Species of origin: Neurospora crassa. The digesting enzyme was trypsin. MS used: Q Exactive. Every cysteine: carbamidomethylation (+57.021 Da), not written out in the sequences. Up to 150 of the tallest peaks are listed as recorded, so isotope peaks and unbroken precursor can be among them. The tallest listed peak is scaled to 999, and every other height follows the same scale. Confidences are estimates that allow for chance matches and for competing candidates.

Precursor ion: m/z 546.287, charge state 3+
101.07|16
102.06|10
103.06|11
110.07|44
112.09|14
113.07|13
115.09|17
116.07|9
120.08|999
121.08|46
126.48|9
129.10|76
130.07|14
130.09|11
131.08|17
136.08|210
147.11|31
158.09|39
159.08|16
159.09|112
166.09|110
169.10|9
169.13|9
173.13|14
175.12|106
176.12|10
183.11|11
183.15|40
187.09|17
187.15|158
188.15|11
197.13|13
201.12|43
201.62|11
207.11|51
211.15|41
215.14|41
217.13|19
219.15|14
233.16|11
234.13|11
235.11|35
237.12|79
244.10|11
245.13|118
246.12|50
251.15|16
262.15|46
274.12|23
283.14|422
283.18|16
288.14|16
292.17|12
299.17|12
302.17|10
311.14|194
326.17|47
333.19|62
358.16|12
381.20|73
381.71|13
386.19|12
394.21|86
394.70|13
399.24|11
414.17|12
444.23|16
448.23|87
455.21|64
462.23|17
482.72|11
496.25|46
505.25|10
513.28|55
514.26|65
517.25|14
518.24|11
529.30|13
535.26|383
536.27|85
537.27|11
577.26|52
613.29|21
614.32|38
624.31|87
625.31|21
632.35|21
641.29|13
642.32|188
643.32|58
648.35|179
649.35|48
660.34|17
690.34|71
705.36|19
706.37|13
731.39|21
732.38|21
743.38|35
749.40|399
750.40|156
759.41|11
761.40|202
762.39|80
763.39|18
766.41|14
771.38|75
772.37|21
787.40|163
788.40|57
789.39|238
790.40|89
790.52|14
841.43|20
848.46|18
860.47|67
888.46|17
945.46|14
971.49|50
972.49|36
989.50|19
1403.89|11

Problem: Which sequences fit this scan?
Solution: ELRDQFVTISWSR (99%)

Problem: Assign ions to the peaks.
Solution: y(1) = 175.12, y(2) = 262.15, y(3) = 448.23, y(4) = 535.26, y(5) = 648.35, y(6) = 749.40, y(7) = 848.46, b(3) = 399.24, b(4) = 514.26, b(5) = 642.32, b(6) = 789.39, b(7) = 888.46, b(8) = 989.50, y(1)-NH3 = 158.09, y(2)-NH3 = 245.13, y(4)-H2O = 517.25, y(4)-NH3 = 518.24, y(6)-H2O = 731.39, b(4)-H2O = 496.25, b(5)-H2O = 624.31, b(6)-H2O = 771.38, b(6)-NH3 = 772.37, b(6)-H2O++ = 386.19, b(8)-H2O = 971.49, a(1) = 102.06, a(2) = 215.14, a(6) = 761.40, a(7) = 860.47, internal VT-CO = 173.13, internal VT-H2O = 183.11, internal VT = 201.12, internal DQ = 244.10, internal SW-CO = 246.12, internal SW = 274.12, internal TIS = 302.17, internal LRDQ = 513.28, immonium Q = 101.07, immonium R-NH3 = 112.09, immonium F = 120.08, immonium W = 159.09, immonium F isotope = 121.08, y(1) isotope = 176.12, y(4) isotope = 536.27, y(4) 2nd isotope = 537.27, b(5)-H2O isotope = 625.31, b(5) isotope = 643.32, y(5) isotope = 649.35, y(6) isotope = 750.40, a(6) isotope = 762.39, b(6) isotope = 790.40, b(8)-H2O isotope = 972.49

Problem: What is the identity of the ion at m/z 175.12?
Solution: It is y(1) at m/z 175.12: the last residue (R), charge 1+.